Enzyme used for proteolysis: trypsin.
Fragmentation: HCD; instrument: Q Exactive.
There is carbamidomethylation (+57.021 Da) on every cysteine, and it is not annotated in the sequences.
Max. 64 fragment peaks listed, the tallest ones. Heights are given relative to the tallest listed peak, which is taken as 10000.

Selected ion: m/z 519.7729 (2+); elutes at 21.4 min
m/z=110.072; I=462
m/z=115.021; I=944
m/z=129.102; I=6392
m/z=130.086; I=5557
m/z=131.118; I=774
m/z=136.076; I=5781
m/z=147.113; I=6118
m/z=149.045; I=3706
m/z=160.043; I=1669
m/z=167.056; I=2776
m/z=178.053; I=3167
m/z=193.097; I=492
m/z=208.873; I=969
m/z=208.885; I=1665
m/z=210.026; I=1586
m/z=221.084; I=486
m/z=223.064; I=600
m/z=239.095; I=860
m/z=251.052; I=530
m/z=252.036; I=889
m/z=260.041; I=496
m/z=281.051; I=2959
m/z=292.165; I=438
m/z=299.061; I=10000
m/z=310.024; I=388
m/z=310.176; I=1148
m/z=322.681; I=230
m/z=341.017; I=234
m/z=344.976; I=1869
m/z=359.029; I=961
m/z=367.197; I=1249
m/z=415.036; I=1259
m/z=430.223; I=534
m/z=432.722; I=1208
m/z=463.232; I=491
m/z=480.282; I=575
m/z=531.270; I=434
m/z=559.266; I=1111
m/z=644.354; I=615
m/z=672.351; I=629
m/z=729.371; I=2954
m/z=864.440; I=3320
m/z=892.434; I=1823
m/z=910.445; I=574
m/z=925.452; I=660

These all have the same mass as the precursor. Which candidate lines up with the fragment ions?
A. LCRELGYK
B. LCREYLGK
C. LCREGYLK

The answer is LCRELGYK, option A. How many b and y ions match? 11 for A, 7 for B and 7 for C.

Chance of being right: 0.99
Peaks accounted for: y1 147.113 | y2 310.176 | y3 367.197 | y4 480.282 | y7 925.452 | y7²⁺ 463.232 | b3 430.223 | b4 559.266 | b5 672.351 | b6 729.371 | b7 892.434 | y1-H2O 129.102 | y1-NH3 130.086 | y2-H2O 292.165 | a4 531.270 | a5 644.354 | a7 864.440 | immonium Y 136.076